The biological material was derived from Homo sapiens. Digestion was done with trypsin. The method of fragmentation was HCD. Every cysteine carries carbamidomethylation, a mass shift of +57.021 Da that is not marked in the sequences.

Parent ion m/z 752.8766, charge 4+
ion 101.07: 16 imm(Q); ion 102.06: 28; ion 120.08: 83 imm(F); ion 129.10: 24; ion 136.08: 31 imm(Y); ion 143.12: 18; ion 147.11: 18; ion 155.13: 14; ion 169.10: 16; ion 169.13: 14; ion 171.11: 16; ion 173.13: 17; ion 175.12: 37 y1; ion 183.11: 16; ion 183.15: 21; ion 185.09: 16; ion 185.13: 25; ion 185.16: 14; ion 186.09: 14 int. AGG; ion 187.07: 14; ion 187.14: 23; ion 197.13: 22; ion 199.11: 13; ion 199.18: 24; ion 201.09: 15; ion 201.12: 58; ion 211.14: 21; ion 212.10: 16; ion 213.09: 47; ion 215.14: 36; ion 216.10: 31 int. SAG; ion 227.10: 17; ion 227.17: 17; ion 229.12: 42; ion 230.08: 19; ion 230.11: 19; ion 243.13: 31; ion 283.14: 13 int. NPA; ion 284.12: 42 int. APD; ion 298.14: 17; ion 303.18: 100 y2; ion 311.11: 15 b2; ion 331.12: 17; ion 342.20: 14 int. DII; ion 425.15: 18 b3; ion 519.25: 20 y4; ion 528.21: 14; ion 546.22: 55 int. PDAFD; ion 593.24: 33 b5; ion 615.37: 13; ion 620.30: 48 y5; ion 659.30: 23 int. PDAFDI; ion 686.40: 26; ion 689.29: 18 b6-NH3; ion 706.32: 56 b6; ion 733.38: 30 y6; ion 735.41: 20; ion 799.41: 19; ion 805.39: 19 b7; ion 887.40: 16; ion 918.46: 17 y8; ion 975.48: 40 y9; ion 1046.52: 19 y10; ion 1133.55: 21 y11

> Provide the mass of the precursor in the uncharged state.
Taking the proton mass 1.00728 off the m/z and then multiplying by 4 gives 3007.477 Da.

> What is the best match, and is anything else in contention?
YM[Oxidation]NPAIVAPDAFDIIDLSAGGQLTTDQR - 99%

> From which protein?
Ras GTPase-activating-like protein IQGAP1 (IQGAP1, P46940), residues 1195 to 1222.

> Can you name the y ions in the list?
y1, y2, y4, y5, y6, y8, y9, y10 and y11.